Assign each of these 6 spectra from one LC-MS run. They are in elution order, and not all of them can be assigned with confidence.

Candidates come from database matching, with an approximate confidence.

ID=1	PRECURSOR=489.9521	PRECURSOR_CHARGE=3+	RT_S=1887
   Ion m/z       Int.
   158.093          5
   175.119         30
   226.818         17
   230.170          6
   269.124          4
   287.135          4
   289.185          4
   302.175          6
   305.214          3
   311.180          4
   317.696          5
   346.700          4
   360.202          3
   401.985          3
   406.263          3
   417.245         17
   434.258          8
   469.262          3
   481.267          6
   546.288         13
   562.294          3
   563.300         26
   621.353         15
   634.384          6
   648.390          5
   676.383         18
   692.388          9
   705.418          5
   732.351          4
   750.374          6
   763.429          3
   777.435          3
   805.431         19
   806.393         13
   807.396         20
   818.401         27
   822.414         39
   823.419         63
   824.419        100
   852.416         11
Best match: (+304.21)-TSQAAAGGS(-18.01)K(+304.21) - 0.40; else other - 0.60
Precursor neutral mass: 1466.834 Da
Interpreted peaks: 289.185 = y3(2+), 634.384 = y4, 317.696 = y4(2+), 705.418 = y5, 406.263 = b1, 621.353 = b3, 692.388 = b4, 763.429 = b5, 305.214 = tag ion

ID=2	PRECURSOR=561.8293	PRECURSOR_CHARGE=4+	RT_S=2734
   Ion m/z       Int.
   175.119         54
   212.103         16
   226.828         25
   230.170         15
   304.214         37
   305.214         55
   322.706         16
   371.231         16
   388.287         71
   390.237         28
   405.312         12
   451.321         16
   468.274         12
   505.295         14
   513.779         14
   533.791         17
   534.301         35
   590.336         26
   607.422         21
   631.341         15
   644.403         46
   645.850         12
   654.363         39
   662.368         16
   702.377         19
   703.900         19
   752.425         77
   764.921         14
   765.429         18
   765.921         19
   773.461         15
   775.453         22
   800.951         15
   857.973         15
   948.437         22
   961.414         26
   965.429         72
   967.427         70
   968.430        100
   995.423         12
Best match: K(+304.21)PGGPPVQITADGDK(+304.21)R - 0.99
Calculated monoisotopic mass: 2243.2883 Da
Bonds covered: 10 of 15
Protein: Uncharacterized protein (Bd2573, Q6MK40)
Protein positions: 90-105
Species: Bdellovibrio bacteriovorus
Precursor neutral mass: 2243.288 Da
Residues whose order the peaks leave open: K1-P2, T10-D12, G13-D14
Interpreted peaks: 175.119 = y1, 607.422 = y2, 304.214 = y2(2+), 390.237 = y4(2+), 533.791 = y7(2+), 590.336 = y8(2+), 654.363 = y9(2+), 703.900 = y10(2+), 752.425 = y11(2+), 800.951 = y12(2+), 534.301 = y12(3+), 857.973 = y14(2+), 644.403 = b4, 322.706 = b4(2+), 371.231 = b5(2+), 645.850 = y9-17(2+), 405.312 = a1, 212.103 = int. PGG, 305.214 = tag ion

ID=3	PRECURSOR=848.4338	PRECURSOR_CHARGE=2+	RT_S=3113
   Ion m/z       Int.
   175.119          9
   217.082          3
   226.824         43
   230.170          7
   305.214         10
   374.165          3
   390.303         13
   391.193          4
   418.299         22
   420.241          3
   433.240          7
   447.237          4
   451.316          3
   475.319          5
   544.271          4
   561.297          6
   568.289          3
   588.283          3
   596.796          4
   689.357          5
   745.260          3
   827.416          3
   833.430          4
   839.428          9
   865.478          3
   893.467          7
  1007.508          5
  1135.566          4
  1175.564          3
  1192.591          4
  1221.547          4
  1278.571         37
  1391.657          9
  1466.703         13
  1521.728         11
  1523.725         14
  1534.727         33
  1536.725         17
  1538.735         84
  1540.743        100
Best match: (+304.21)-IGSD(-18.01)AYNQGLSER - 0.55; else (+304.21)-IGS(-18.01)DAYNQGLSER - 0.30
Precursor neutral mass: 1694.853 Da
Interpreted peaks (first sequence): 175.119 = y1, 391.193 = y3, 561.297 = y5, 689.357 = y6, 1221.547 = y11, 1278.571 = y12, 418.299 = b1, 475.319 = b2, 893.467 = b6, 1007.508 = b7, 1135.566 = b8, 1192.591 = b9, 374.165 = y3-17, 544.271 = y5-17, 1175.564 = b9-17, 390.303 = a1, 865.478 = a6, 839.428 = p-18(2+), 305.214 = tag ion

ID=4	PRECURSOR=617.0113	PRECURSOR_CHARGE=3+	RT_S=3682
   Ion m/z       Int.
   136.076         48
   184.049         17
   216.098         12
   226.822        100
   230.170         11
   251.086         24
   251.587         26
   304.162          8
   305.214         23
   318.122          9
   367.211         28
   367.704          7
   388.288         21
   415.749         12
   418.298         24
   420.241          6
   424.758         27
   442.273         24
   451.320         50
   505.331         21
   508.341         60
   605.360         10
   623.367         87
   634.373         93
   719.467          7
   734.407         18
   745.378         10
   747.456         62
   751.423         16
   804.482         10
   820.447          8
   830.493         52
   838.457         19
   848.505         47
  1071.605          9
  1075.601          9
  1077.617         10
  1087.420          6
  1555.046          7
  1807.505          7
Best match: (+304.21)-LSEITYSQN(+0.98)GK(+304.21) - 0.99
Calculated monoisotopic mass: 1848.0126 Da
Bonds covered: 10 of 10
Precursor neutral mass: 1848.012 Da
Residues whose order the peaks leave open: none
Interpreted peaks: 451.320 = y1, 508.341 = y2, 623.367 = y3, 751.423 = y4, 838.457 = y5, 418.298 = b1, 505.331 = b2, 634.373 = b3, 747.456 = b4, 848.505 = b5, 605.360 = y3-18, 367.704 = y4-17(2+), 820.447 = y5-18, 830.493 = b5-18, 216.098 = int. SQ, 136.076 = immonium Y, 305.214 = tag ion

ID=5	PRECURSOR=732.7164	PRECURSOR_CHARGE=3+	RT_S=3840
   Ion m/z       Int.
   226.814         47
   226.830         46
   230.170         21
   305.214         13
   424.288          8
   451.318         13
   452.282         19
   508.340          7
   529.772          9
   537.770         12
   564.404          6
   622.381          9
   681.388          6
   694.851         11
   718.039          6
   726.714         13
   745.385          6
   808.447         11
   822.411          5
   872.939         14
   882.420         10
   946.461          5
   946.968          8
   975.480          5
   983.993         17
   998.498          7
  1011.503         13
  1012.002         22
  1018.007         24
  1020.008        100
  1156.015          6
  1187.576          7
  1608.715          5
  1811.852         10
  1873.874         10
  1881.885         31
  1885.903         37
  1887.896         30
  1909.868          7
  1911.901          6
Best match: (+304.21)-FTGANTLEVEGENGK(+304.21) and a sodium ion in place of a proton (+21.982 Da), position not fixed by the fragments - 0.90
Precursor neutral mass: 2195.127 Da
Interpreted peaks: 451.318 = y1, 508.340 = y2, 622.381 = y3, 808.447 = y5, 529.772 = y7(2+), 1187.576 = y8, 822.411 = y13(2+), 872.939 = y14(2+), 452.282 = b1, 681.388 = b4, 424.288 = a1, 726.714 = p-18(3+), 305.214 = tag ion

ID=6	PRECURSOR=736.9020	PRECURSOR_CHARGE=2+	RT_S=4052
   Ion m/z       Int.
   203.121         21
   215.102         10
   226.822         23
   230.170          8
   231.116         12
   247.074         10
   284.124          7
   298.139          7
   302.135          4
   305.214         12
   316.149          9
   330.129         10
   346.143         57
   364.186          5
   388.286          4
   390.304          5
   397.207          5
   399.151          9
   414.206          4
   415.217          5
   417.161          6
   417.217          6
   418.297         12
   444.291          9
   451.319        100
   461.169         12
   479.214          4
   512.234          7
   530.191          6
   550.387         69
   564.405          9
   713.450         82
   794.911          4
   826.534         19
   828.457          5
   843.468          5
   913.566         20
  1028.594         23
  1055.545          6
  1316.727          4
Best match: VMDVDSLYVK(+304.21) - 0.99
Calculated monoisotopic mass: 1471.7917 Da
Bonds covered: 8 of 9
Protein: Large ribosomal subunit protein uL22 (rplV, Q6MJ19)
Protein positions: 63-72
Species: Bdellovibrio bacteriovorus
Precursor neutral mass: 1471.789 Da
Residues whose order the peaks leave open: V1-M2
Interpreted peaks: 451.319 = y1, 550.387 = y2, 713.450 = y3, 826.534 = y4, 913.566 = y5, 1028.594 = y6, 231.116 = b2, 346.143 = b3, 203.121 = a2, 215.102 = int. DV, 247.074 = int. MD, 284.124 = int. VDS-18, 298.139 = int. DSL-18, 302.135 = int. VDS, 316.149 = int. DSL, 330.129 = int. DVD, 364.186 = int. SLY, 415.217 = int. VDSL, 417.161 = int. DVDS, 461.169 = int. MDVD, 479.214 = int. DSLY, 305.214 = tag ion

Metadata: Digestion of the proteins employed trypsin. Measured on Orbitrap Fusion Lumos.